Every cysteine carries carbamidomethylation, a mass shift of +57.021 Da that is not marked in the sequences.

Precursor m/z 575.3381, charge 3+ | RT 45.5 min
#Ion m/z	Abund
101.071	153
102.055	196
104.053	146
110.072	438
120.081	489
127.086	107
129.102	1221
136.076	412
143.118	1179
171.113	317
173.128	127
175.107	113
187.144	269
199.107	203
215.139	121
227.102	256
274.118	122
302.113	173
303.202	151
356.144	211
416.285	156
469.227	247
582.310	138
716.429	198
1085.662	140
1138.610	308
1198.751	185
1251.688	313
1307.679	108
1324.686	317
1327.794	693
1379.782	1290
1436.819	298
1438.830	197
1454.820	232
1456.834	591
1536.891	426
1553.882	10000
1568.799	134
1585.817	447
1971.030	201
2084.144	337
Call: GLPEELIQKGKDIKGV - confident
Modifications: none; Chemical formula: C77H134N20O24; Calculated mass: 1722.9880 Da; Intensity explained: 66%; Bonds covered: 9 of 15; Taxon: Homo sapiens; Order not shown by the fragments: G1-L2, I7-K9, G10-D12, G15-V16
Assigned peaks: imm. Q at 101.071, imm. E at 102.055, a2 at 143.118, b2 at 171.113, y2 at 175.107, internal PE-CO at 199.107, internal PE at 227.102, y3 at 303.202, internal PEE at 356.144, y4 at 416.285, internal LPEE at 469.227, internal PEELI at 582.310, y7 at 716.429, y10 at 1085.662, y11 at 1198.751, y12 at 1327.794, y13-H2O at 1438.830, y13 at 1456.834, y14 at 1553.882

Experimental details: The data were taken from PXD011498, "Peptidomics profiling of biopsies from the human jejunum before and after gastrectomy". Sample organism: Homo sapiens. Biopsies were homogenised in 6 M guanidine HCl, proteins were precipitated with 80% acetonitrile, and peptides were cleaned by HLB micro-elution SPE, then reduced and alkylated. Nano/normal-flow LC-MS/MS ran on a Q Exactive Plus with data-dependent acquisition; peptides were identified in Peaks. Experimental condition: material: jejunum biopsy tissue; extract: peptides, guanidine HCl homogenate, acetonitrile precipitation, HLB solid phase extraction, reduced and alkylated. Enzyme: none (no digestion step).